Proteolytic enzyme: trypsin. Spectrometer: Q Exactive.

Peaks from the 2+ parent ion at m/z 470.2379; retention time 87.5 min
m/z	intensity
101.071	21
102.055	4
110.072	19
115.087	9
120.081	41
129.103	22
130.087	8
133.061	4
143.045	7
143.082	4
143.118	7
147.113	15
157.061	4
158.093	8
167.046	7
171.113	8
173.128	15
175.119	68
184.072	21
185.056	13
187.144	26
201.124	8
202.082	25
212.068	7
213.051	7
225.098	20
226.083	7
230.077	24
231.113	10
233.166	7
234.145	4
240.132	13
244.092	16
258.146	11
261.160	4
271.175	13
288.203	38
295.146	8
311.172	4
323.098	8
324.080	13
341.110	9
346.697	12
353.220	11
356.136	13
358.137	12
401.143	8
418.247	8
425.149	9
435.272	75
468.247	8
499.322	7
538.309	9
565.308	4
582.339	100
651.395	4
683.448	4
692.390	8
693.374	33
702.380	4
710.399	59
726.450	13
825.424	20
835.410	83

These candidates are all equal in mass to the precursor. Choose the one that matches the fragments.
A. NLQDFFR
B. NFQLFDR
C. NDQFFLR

C, that is, NDQFFLR. The b and y ions that match come to 2 for A, 2 for B and 8 for C.

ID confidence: high
What each peak is:
582.34,y(4)
435.27,y(3)
175.12,y(1)
710.40,y(5)
120.08,imm F
288.20,y(2)
693.37,y(5)-NH3
202.08,a(2)
230.08,b(2)
101.07,imm Q
825.42,y(6)
244.09,int DQ
271.18,y(2)-NH3
358.14,b(3)
341.11,b(3)-NH3
295.15,int FF
158.09,y(1)-NH3
418.25,y(3)-NH3
212.07,b(2)-H2O
233.17,int FL-CO
213.05,b(2)-NH3
261.16,int FL
565.31,y(4)-NH3